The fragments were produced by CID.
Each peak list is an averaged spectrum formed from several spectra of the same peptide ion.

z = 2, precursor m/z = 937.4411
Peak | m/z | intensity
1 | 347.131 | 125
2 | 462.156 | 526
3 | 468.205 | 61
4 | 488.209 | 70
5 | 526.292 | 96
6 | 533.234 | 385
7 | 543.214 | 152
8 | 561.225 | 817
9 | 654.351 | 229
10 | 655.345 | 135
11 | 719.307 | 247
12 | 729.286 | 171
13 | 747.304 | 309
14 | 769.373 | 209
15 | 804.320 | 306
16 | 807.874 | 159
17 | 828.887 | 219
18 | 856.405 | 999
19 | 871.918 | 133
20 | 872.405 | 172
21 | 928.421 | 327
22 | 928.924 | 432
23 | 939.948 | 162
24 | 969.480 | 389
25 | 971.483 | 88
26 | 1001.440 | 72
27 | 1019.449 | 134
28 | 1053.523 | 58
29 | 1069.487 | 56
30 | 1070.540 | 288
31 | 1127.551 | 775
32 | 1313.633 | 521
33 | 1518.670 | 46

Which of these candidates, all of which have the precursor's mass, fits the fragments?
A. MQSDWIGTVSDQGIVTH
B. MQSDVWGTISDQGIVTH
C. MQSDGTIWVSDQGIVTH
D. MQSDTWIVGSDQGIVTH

Option B. Compare the matched b and y ions: 9 for A, 16 for B, 9 for C and 9 for D.

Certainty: 99%
Fragment annotation:
ion	m/z
y8	856.405
b5	561.225
y11	1127.551
b4	462.156
y12	1313.633
parent-NH3 2+	928.924
y9	969.480
a5	533.234
parent-H2O 2+	928.421
b6	747.304
b7	804.320
y10	1070.540
a6	719.307
y6	654.351
y7	769.373
b6-H2O	729.286
y15 2+	807.874
b5-H2O	543.214
y6 isotope	655.345
y16 2+	871.918
b3	347.131
y5	526.292
b9-NH3	1001.440
int SDVW	488.209
y10-NH3	1053.523
b14	1518.670